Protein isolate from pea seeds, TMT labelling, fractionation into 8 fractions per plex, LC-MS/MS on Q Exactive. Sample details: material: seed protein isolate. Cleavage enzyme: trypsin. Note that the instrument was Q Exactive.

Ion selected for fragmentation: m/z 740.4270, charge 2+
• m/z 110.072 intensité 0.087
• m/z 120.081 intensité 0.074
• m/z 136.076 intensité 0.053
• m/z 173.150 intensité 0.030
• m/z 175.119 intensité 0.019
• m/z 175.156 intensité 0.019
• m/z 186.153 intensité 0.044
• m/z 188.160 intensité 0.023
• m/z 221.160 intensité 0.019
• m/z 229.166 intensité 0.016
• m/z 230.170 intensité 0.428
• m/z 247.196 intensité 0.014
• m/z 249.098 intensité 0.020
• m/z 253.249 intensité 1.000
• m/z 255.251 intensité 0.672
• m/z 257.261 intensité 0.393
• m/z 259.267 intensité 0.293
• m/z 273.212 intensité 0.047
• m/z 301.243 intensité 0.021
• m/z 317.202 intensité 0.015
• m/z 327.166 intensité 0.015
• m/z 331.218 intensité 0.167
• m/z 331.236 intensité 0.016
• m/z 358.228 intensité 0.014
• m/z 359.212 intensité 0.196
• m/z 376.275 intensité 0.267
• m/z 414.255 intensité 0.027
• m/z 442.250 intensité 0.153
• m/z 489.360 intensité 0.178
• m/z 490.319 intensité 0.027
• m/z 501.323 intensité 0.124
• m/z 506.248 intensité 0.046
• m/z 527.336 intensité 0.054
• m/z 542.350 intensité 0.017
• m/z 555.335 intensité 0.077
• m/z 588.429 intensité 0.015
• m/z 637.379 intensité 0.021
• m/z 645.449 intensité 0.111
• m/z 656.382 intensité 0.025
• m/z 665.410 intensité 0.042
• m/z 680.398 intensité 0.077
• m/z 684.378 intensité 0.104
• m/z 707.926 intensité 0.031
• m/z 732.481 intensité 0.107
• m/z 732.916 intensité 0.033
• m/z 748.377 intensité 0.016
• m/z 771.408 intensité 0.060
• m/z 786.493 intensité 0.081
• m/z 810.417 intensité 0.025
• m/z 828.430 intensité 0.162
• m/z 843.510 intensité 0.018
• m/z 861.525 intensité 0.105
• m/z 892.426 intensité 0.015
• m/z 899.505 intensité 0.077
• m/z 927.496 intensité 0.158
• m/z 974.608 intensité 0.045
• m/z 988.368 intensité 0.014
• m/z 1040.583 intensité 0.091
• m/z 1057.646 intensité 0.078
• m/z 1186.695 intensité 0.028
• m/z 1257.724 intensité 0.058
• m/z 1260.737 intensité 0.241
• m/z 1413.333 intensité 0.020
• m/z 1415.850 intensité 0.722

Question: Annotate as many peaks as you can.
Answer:
230.170: intact tag
331.218: a1
358.228: y5-NH3 2+
359.212: b1
376.275: y1
442.250: b2-CH4SO
489.360: y2
506.248: b2
555.335: b3-CH4SO
588.429: y3
645.449: y4
684.378: b4-CH4SO
732.481: y5
748.377: b4
771.408: b5-CH4SO
828.430: b6-CH4SO
843.510: y6-H2O
861.525: y6
892.426: b6
927.496: b7-CH4SO
974.608: y7
1040.583: b8-CH4SO
1057.646: y8-CH4SO

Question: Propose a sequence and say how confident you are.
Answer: [+229.1629]-EM[+15.9949]IESGVIK[+229.1629]
Confidence: 99%

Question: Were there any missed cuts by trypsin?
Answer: None present.

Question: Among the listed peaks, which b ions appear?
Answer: b1, b2, b4 and b6.

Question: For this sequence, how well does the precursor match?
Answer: The mass error is -1.7 ppm, as the calculated m/z is 740.4283.